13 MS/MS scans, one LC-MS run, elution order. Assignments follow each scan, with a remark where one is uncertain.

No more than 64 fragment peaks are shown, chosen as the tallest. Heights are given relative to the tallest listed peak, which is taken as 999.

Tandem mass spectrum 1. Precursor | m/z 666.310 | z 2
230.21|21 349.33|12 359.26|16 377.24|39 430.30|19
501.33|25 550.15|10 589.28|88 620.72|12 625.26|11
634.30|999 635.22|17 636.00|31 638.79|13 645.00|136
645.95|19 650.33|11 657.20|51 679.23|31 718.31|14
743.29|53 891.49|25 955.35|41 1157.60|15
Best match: (+229.16)-FPDEM(+15.99)YQ(+0.98)R - moderate, 70%
Fragment assignments: b3 = 589.28, y5 = 743.29, prec-H2O 2+ = 657.20, y7 = 955.35, b1 = 377.24, b4 = 718.31

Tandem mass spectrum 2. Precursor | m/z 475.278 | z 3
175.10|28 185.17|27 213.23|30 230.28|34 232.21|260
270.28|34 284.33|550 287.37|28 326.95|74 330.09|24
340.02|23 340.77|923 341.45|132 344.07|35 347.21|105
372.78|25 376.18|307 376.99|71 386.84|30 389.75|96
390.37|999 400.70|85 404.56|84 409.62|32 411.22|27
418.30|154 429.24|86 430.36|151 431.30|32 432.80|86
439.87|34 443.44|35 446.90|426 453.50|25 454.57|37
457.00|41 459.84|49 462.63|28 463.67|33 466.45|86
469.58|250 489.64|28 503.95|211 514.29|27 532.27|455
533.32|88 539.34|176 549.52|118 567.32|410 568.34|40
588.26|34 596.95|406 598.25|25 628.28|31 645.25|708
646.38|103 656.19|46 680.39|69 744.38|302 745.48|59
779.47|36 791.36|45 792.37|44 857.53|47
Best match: (+229.16)-TVHLVLNAN(+0.98)GR - very strong, 99%
Mods: a TMT 6/10/11-plex tag on the N-terminus and deamidation on N9; Intensity explained: 78%; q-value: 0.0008; Protein: Phospholipase D (PAPYR_1545, A0ABQ8URV9); Order not shown by the fragments: T1-V2
Fragment assignments: b5 2+ = 390.37, b4 2+ = 340.77, y6 = 645.25, b3 2+ = 284.33, y5 = 532.27, b6 2+ = 446.90, b3 = 567.32, b9 2+ = 596.95, y7 = 744.38, y2 = 232.21, prec-H2O 3+ = 469.58, b7 2+ = 503.95, a3 or b8 2+ = 539.34, y4 = 418.30, b2 = 430.36, y3 = 347.21, y6 13C = 646.38, y5 13C = 533.32, y8 2+ = 429.24, b4 = 680.39, y7 13C = 745.48, y8 = 857.53, b3 13C = 568.34, b5 = 779.47, b2 13C = 431.30, y1 = 175.10, y7 2+ = 372.78

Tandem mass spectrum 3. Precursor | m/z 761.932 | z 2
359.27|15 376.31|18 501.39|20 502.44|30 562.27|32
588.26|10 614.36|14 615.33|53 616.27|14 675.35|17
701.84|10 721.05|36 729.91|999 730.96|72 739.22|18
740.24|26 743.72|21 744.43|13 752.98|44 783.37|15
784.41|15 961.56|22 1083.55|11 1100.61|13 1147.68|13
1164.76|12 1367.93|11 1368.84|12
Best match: (+229.16)-ETQM(+15.99)ILGQ(+0.98)K(+229.16) - moderate, 80%
Fragment assignments: prec-H2O 2+ = 752.98, y3 = 562.27, b6 = 961.56, y1 = 376.31

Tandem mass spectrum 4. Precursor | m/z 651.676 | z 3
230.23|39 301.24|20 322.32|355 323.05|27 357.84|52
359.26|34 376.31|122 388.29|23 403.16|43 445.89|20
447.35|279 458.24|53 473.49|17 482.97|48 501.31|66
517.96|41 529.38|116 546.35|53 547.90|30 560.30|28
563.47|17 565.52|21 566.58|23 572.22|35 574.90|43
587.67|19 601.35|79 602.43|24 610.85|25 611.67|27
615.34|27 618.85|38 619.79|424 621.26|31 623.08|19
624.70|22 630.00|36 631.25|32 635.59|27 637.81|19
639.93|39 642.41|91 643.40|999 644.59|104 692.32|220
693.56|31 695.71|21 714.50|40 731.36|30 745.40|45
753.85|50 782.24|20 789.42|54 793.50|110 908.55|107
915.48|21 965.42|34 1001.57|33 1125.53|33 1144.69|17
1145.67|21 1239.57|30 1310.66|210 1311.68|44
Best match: (+229.16)-EVAYTDGC(+57.02)NAPVAK(+229.16) - very strong, 99%
Mods: a TMT 6/10/11-plex tag on the N-terminus, carbamidomethylation on C8 and a TMT 6/10/11-plex tag on K14; Intensity explained: 72%; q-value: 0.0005; Protein: Membrane-associated protein (PAPYR_1043, A0ABQ8UVC9); Peptide ends: one end was not made by the enzyme; Order not shown by the fragments: E1-V2
Fragment assignments: y4 = 643.40, b9 2+ = 619.79, y4 2+ = 322.32, y2 = 447.35, b4 = 692.32, b10 = 1310.66, y1 = 376.31, b3 = 529.38, b5 = 793.50, b6 = 908.55, y4 13C = 644.59, a3 = 501.31, y3 = 546.35, b2 = 458.24, y5 2+ = 357.84, b12 2+ = 753.85, b10 13C = 1311.68, y5 = 714.50, b7 = 965.42, b8 = 1125.53, b9 = 1239.57

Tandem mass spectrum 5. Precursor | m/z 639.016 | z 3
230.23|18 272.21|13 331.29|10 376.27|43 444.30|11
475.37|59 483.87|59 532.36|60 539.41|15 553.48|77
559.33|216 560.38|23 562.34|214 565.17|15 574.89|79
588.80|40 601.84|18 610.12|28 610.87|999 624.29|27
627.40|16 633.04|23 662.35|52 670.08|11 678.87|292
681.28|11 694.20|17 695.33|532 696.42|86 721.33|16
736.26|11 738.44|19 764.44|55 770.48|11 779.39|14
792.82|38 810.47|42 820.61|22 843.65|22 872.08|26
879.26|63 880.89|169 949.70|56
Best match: (+229.16)-TLDFNERN(+0.98)GYVK(+229.16) - strong, 95%
Mods: a TMT 6/10/11-plex tag on the N-terminus, deamidation on N8 and a TMT 6/10/11-plex tag on K12; Intensity explained: 67%; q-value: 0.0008; Protein: 60S ribosomal protein L8-3 (PAPYR_2809, A0ABQ8UP62); Order not shown by the fragments: L2-D3, F4-E6, G9-V11
Fragment assignments: b8 2+ = 610.87, y4 = 695.33, y9 2+ = 678.87, b3 = 559.33, y4 13C = 696.42, b7 2+ = 553.48, y6 2+ = 483.87, y1 = 376.27, y5 = 810.47, y11 2+ = 792.82, b3 13C = 560.38, prec-H2O 3+ = 633.04

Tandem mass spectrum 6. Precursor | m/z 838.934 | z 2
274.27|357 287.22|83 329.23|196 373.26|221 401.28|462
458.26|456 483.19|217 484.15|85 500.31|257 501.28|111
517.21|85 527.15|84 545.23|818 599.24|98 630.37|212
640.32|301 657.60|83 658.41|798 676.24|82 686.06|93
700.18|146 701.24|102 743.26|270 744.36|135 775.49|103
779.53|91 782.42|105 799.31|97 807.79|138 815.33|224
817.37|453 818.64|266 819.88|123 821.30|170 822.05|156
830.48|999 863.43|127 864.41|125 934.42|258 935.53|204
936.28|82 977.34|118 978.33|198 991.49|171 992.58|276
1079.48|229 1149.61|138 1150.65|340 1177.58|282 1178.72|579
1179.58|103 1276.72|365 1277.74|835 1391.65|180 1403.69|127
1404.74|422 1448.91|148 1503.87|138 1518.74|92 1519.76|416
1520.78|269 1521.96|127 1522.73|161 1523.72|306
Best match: (+229.16)-GNPTTYAGWPQ(+0.98)VR - very strong, 98%
Mods: a TMT 6/10/11-plex tag on the N-terminus and deamidation on Q11; Intensity explained: 25%; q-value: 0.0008; Protein: Membrane-associated protein (PAPYR_1043, A0ABQ8UVC9); Order not shown by the fragments: P3-T4, P10-Q11, V12-R13
Fragment assignments: b2 = 401.28, y11 = 1276.72, y2 = 274.27, b9 = 1177.58, y6 = 743.26, b7 = 934.42, y4 = 500.31, a2 = 373.26, y4-NH3 = 483.19, b8 = 991.49, b5 = 700.18, y6 13C = 744.36, b11 = 1403.69, b6 = 863.43, y8 = 977.34, y4 13C = 501.28, b4 = 599.24, y4-NH3 13C = 484.15, b1 = 287.22

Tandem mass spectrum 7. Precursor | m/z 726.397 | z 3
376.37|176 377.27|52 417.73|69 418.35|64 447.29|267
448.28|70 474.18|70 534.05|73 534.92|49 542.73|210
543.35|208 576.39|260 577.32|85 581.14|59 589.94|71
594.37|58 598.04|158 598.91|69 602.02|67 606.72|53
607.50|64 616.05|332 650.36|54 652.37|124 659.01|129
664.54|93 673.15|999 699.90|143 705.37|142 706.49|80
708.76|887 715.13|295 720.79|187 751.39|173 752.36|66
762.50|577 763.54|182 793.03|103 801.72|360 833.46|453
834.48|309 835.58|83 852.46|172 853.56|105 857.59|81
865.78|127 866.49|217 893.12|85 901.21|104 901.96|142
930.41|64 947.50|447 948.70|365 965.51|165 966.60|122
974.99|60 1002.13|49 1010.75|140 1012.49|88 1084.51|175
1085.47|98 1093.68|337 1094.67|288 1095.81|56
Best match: (+229.16)-FGFAVTIQHNAGEQ(+0.98)AK(+229.16) - very strong, 98%
Mods: a TMT 6/10/11-plex tag on the N-terminus, deamidation on Q14 and a TMT 6/10/11-plex tag on K16; Intensity explained: 68%; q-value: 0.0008; Protein: NAD(P) transhydrogenase, mitochondrial (PAPYR_8461, B0F474); Order not shown by the fragments: G2-A4
Fragment assignments: b10 2+ = 673.15, b11 2+ = 708.76, y5 = 762.50, y6 = 833.46, y7 = 947.50, b13 2+ = 801.72, b8 = 1093.68, b9 2+ = 616.05, y6 13C = 834.48, b8 13C = 1094.67, y2 = 447.29, y3 = 576.39, y8 2+ = 542.73, y1 = 376.37, y8 = 1084.51, b5 = 751.39, b6 = 852.46, b7 = 965.51, b15 2+ = 901.96, y4 = 705.37, b4 = 652.37, b7 13C = 966.60, b6 13C = 853.56, y15 2+ = 901.21, y8 13C = 1085.47, y3 13C = 577.32, y4 13C = 706.49, y2 13C = 448.28, b5 13C = 752.36, y7-NH3 = 930.41, b1 = 377.27

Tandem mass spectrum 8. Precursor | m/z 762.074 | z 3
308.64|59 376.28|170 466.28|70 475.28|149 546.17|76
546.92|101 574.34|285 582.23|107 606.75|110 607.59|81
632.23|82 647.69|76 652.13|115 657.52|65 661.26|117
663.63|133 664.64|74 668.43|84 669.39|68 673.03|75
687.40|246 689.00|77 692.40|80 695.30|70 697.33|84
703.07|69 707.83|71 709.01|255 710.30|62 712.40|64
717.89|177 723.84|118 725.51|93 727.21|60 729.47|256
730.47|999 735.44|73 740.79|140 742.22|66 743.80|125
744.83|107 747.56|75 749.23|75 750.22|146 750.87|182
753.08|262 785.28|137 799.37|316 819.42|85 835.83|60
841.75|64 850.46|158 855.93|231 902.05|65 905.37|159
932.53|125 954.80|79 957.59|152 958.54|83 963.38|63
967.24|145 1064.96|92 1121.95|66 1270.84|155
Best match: (+229.16)-YDTC(+57.02)GHQ(+0.98)AGTLYIVVK(+229.16) - moderate, 80%
Fragment assignments: b12 2+ = 799.37, y3 = 574.34, b11-H2O 2+ = 709.01, y4 = 687.40, b13 2+ = 855.93, b11 2+ = 717.89, y1 = 376.28, b14 2+ = 905.37, y5 = 850.46, y2 = 475.28, b10 2+ or y10 2+ = 661.26, b8 2+ = 582.23, b7 2+ = 546.92, b15 2+ = 954.80, b6 = 963.38

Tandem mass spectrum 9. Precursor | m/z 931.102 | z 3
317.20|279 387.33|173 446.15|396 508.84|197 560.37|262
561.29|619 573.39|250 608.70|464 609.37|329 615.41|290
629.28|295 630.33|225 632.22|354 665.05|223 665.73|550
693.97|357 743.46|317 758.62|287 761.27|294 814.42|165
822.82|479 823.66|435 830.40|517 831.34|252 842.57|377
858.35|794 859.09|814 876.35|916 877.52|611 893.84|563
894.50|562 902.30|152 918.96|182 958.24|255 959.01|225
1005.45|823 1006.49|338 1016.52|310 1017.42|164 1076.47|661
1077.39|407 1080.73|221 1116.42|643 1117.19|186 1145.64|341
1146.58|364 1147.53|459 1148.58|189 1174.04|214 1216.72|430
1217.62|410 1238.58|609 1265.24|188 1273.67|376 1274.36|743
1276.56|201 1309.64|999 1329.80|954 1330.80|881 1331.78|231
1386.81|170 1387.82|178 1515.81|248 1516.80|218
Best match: (+229.16)-GSLQSQWEALGEEAAEDEADEAAR - very strong, 99%
Mods: a TMT 6/10/11-plex tag on the N-terminus; Intensity explained: 61%; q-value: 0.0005; Protein: Armadillo-type fold (PAPYR_6159, A0ABQ8UIE4); Peptide ends: one end was not made by the enzyme; Order not shown by the fragments: G1-Q4, S5-Q6, A23-R24
Fragment assignments: b10 = 1329.80, y8 = 876.35, b10 13C = 1330.80, y9 = 1005.45, b14 2+ or y8-H2O = 858.35, y10 = 1076.47, b19 2+ = 1116.42, y5 = 561.29, y8 13C = 877.52, b15 2+ = 893.84, b6 = 830.40, b13 2+ = 822.82, y11 = 1147.53, b9 = 1216.72, b9 13C = 1217.62, y10 13C = 1077.39, y4 = 446.15, b22 2+ = 1273.67, y6 = 632.22, b8 = 1145.64, y9 13C = 1006.49, b7 = 1016.52, y7 = 761.27, b4 = 615.41, b12 2+ = 758.62, y3 = 317.20, b6 13C = 831.34, b8 2+ = 573.39, b12 = 1515.81, b18 2+ = 1080.73, b12 13C = 1516.80, y12 = 1276.56, b7 2+ = 508.84, y11 13C = 1148.58, b11 13C = 1387.82, b11 = 1386.81, b7 13C = 1017.42

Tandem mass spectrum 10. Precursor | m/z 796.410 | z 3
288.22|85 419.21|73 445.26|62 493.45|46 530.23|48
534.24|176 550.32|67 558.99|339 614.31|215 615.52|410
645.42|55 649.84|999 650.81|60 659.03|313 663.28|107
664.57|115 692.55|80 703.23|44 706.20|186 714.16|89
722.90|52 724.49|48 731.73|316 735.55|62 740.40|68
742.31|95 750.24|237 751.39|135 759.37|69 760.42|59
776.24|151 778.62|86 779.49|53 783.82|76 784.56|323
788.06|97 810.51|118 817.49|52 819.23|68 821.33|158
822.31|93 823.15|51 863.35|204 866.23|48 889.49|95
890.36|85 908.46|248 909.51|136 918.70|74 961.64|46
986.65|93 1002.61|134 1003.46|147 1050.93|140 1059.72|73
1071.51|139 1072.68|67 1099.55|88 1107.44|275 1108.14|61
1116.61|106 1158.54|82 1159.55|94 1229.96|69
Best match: (+229.16)-PSNTLFIGGLSYSASEDMIR - very strong, 99%
Mods: a TMT 6/10/11-plex tag on the N-terminus; Intensity explained: 66%; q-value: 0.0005; Protein: Nucleolin S homeolog (PAPYR_8034, A0ABQ8UBH7); Peptide ends: one end was not made by the enzyme; Order not shown by the fragments: P1-L5
Fragment assignments: b11-H2O 2+ = 649.84, b10 2+ = 615.52, b9 2+ = 558.99, b12-H2O 2+ = 731.73, b11 2+ = 659.03, b19 2+ = 1107.44, y8 = 908.46, y6 = 750.24, b15 2+ = 863.35, y4 = 534.24, y7 = 821.33, b18 2+ = 1050.93, y9 = 1071.51, y8 13C = 909.51, y6 13C = 751.39, b7 = 1002.61, b14-H2O 2+ = 810.51, y5 = 663.28, b9 = 1116.61, b6 = 889.49, b5 = 742.31, y7 13C = 822.31, b9-NH3 = 1099.55, y2 = 288.22, y10 = 1158.54, b13 2+ = 783.82, b8 = 1059.72, y3 = 419.21, b12 2+ = 740.40, y9 13C = 1072.68, b5-H2O = 724.49

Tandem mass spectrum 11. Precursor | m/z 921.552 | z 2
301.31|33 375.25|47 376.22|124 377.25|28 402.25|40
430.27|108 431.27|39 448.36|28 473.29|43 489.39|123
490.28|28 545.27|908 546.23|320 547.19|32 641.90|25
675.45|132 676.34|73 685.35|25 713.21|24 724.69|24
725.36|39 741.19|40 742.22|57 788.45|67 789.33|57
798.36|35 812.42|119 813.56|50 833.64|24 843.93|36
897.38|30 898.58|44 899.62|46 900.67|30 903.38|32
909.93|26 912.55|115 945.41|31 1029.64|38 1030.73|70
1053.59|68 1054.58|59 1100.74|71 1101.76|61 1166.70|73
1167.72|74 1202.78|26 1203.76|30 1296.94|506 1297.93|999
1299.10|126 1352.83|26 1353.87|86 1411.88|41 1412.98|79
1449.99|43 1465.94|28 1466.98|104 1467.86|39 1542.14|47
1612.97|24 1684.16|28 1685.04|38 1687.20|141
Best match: (+229.16)-AEDPVALQLWLK(+229.16) as its M+1 isotope - very strong, 99%
Mods: a TMT 6/10/11-plex tag on the N-terminus and a TMT 6/10/11-plex tag on K12; Intensity explained: 54%; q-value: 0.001; Protein: Actin-binding protein F (PAPYR_115, A0ABQ8UXR4); Order not shown by the fragments: P4-V5, L7-Q8
Fragment assignments: b3 = 545.27, y9 = 1296.94, b3 13C = 546.23, y3 = 675.45, y1 = 376.22, y2 = 489.39, b6 = 812.42, b2 = 430.27, b9 = 1166.70, y3 13C = 676.34, y7 = 1100.74, b8 = 1053.59, y4 = 788.45, y7 13C = 1101.76, b6 13C = 813.56, y5-NH3 = 899.62, y5-H2O = 898.58, y10 = 1411.88, a2 = 402.25, b2 13C = 431.27, y6 = 1029.64, b1 = 301.31, y5-NH3 13C = 900.67, y2 13C = 490.28, y1 13C = 377.25, b11 = 1465.94, b10 = 1352.83

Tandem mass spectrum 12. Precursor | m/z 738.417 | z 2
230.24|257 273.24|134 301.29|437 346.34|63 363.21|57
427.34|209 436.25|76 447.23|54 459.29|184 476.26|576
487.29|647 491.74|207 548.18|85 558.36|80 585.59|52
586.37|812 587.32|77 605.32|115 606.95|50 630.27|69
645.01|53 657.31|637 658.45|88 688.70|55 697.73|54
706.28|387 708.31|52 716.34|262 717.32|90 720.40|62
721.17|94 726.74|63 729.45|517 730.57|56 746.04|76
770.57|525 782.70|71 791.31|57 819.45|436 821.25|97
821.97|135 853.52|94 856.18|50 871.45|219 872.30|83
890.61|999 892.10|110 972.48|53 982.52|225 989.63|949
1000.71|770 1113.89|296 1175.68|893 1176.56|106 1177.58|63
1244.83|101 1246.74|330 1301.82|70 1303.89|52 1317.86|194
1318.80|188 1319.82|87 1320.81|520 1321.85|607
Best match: (+229.16)-AWVALTELMGR - very strong, 99%
Mods: a TMT 6/10/11-plex tag on the N-terminus; Intensity explained: 69%; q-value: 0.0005; Protein: Narbonolide/10-deoxymethynolide synthase PikA1 (PAPYR_8948, A0ABQ8U9J5); Peptide ends: one end was not made by the enzyme; Order not shown by the fragments: none
Fragment assignments: y8 = 890.61, y9 = 989.63, y10 = 1175.68, b3 = 586.37, b7 = 1000.71, b2 = 487.29, b4 = 657.31, y4 = 476.26, b5 = 770.57, prec-H2O 2+ = 729.45, b1 = 301.29, y7 = 819.45, y6 = 706.28, b8 = 1113.89, b7-H2O = 982.52, b6 = 871.45, a2 or y4-NH3 = 459.29, a1 = 273.24, y5 = 605.32, y10 13C = 1176.56, b9 = 1244.83, b6-H2O = 853.52, b4 13C = 658.45, b6 13C = 872.30, a3 = 558.36, b10 = 1301.82, y3-NH3 = 346.34, y3 = 363.21

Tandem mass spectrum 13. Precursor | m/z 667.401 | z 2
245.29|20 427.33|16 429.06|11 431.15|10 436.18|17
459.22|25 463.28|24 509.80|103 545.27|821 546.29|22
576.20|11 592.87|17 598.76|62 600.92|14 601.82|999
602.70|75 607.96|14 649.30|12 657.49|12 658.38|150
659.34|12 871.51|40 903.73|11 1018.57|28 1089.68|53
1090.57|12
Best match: (+229.16)-ASAPTTLFALL - strong, 90%
Mods: a TMT 6/10/11-plex tag on the N-terminus; Intensity explained: 14%; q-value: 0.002; Protein: Cullin-associated NEDD8-dissociated protein 1 (PAPYR_1660, A0ABQ8UUC3); Peptide ends: one end was not made by the enzyme; Order not shown by the fragments: A1-A3, P4-L7
Fragment assignments: prec-H2O 2+ = 658.38, b9 = 1089.68, b7 = 871.51, b8 = 1018.57, b3 = 459.22, y4 = 463.28, y2 = 245.29, b9 13C = 1090.57

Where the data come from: Species: Paratrimastix pyriformis. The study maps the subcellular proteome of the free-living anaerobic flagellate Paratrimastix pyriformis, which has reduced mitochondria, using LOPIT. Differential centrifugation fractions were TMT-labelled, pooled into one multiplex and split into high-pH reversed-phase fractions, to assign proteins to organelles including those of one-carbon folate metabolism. Differential centrifugation fractions (9 pellets plus cytosol); SP3 trypsin digestion; TMT10plex labelling; pooled and high-pH reversed-phase fractionated into 8 fractions; nanoLC on 50 cm EASY-Spray column, Orbitrap Fusion SPS-MS3. Recorded for this sample: material: cells; tmt channels: differential centrifugation subcellular fractions (LOPIT). Enzyme: trypsin. Acquisition details: instrument Orbitrap Fusion, fragmentation CID. Fragment tolerance: 0.5 m/z.